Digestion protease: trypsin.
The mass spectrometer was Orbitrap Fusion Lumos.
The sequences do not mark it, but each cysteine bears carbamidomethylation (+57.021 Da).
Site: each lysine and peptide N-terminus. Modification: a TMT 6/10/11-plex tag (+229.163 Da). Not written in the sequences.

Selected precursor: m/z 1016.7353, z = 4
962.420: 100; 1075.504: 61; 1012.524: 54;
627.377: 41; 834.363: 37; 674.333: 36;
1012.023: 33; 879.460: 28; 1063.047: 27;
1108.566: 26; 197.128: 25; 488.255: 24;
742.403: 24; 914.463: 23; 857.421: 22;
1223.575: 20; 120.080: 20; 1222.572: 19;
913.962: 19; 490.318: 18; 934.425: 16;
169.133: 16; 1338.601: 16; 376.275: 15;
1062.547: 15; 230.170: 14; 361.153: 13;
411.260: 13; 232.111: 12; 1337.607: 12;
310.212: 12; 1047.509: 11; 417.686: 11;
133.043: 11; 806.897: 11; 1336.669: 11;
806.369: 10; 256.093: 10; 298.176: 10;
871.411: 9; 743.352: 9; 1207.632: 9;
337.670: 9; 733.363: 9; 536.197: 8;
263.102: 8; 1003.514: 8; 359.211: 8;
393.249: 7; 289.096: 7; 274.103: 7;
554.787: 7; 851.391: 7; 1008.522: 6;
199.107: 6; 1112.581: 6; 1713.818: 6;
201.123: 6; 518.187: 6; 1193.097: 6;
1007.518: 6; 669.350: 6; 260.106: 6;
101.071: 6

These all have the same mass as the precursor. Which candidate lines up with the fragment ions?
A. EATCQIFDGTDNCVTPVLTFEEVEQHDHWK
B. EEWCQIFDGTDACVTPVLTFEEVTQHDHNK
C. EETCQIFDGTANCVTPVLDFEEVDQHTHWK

EEWCQIFDGTDACVTPVLTFEEVTQHDHNK, option B.

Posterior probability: 99%
Interpreted peaks: 962.420 = b5 | 1075.504 = b6 | 1012.524 = y15²⁺ M+1 | 627.377 = y3 | 834.363 = b4 | 674.333 = b3 | 1012.023 = y15²⁺ | 879.460 = y5 | 1063.047 = y16²⁺ M+1 | 1108.566 = y7 | 197.128 = int PV | 488.255 = b2 | 742.403 = y4 | 914.463 = y13²⁺ M+1 | 857.421 = y12²⁺ | 1223.575 = b7 M+1 | 120.080 = imm. F | 1222.572 = b7 | 913.962 = y13²⁺ | 490.318 = y2 | 934.425 = a5 | 169.133 = int PV-CO | 1338.601 = b8 M+1 | 376.275 = y1 | 1062.547 = y16²⁺ | 230.170 = whole tag | 361.153 = int CVT | 411.260 = int TPVL | 232.111 = int CV-CO | 1337.607 = b8 | 310.212 = int PVL | 1047.509 = a6 | 133.043 = imm. C(cam) | 806.897 = y11²⁺ | 1336.669 = y9 | 806.369 = a4 | 256.093 = int DGT-H2O | 298.176 = int VTP | 1207.632 = y8 | 733.363 = y10²⁺ | 263.102 = int FD | 1003.514 = y15-NH3²⁺ | 359.211 = b1 | 289.096 = int CQ | 274.103 = int DGT | 554.787 = y7²⁺ | 1008.522 = y6 M+1 | 199.107 = int TP | 201.123 = int VT | 1007.518 = y6 | 260.106 = int CV | 101.071 = imm. Q